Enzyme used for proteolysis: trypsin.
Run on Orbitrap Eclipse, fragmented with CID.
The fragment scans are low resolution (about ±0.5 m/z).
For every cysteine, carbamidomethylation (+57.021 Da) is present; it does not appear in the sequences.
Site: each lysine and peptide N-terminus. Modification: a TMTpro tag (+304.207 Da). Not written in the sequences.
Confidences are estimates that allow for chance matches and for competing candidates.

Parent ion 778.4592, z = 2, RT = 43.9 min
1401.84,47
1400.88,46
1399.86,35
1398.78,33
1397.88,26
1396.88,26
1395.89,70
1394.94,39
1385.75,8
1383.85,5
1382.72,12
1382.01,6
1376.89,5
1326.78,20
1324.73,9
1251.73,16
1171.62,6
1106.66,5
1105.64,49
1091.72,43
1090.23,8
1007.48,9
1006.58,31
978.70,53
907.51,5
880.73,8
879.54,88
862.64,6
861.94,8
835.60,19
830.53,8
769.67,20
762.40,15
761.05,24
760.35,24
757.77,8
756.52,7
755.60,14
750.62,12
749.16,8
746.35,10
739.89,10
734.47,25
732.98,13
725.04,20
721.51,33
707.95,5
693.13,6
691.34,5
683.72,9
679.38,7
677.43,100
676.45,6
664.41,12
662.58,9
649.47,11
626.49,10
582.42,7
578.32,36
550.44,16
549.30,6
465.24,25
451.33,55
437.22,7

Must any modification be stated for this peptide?
The answer is no.

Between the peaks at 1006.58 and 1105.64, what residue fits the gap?
The gap equals 99.06 and corresponds to valine (V), which has a residue mass of 99.07.

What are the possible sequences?
1. CLVTGGNVK, probability 0.99

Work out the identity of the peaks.
451.33	y(1)
550.44	y(2)
664.41	y(3)
721.51	y(4)
879.54	y(6)
978.70	y(7)
1091.72	y(8)
465.24	b(1)
578.32	b(2)
677.43	b(3)
835.60	b(5)
1006.58	b(7)
1105.64	b(8)
862.64	y(6)-NH3
437.22	a(1)
649.47	a(3)
769.67	prec-H2O++
880.73	y(6) isotope
1007.48	b(7) isotope
1106.66	b(8) isotope

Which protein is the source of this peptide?
Cell cycle checkpoint control protein RAD9A (RAD9A, Q99638), residues 3 to 11.